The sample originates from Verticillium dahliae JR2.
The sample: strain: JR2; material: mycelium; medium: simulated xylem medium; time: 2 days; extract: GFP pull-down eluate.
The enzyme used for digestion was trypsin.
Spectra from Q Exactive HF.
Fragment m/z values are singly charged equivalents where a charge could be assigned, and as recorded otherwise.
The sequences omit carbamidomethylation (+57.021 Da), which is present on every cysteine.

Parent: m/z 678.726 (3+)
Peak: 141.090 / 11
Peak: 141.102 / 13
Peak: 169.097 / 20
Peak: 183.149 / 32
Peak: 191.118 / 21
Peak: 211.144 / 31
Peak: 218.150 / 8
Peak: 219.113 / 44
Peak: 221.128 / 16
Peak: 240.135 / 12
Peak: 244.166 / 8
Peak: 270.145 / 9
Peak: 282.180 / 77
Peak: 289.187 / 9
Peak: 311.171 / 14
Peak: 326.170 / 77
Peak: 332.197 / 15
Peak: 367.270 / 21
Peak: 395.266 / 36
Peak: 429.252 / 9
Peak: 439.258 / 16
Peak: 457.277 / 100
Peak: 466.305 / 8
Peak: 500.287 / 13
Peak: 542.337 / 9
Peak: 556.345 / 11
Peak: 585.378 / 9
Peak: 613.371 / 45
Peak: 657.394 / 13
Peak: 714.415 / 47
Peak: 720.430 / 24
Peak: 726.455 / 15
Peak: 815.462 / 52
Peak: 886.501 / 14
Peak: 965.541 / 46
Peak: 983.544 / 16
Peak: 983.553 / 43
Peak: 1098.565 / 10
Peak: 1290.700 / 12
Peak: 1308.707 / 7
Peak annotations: internal PA-CO (141.10); internal PA (169.10); internal LP-CO (183.15); a2 (191.12); internal LP (211.14); y2 (218.15); b2 (219.11); internal PAA (240.14); internal PAT (270.15); internal ALP (282.18); y3 (289.19); internal PAAA (311.17); internal PLD (326.17); b3 (332.20); internal ALPL (395.27); b4 (429.25); internal LPLD (439.26); y5 (457.28); b5 (542.34); y6 (556.35); a6 (585.38); b6 (613.37); y7 (657.39); y8 (714.42); b7 (726.46); y9 (815.46); y10 (886.50); y11-H2O (965.54); y11 (983.55); y14-H2O (1290.70); y14 (1308.71)
Potential peptides:
1. FALPLALPLDPATGTVPAAAK, very strong, 99%
Modified residues: none
Theoretical neutral mass: 2033.1561 Da
Cleavages seen: 15 of 20
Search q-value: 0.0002
Source protein: Thiaminase-2/PQQC domain-containing protein (BJF96_g4293, A0A2J8D0P8)
Protein's organism: Verticillium dahliae
Precursor neutral mass: 2033.156 Da
Order not fixed by the main ion series: F1-A2, P8-D10, P17-A18, A20-K21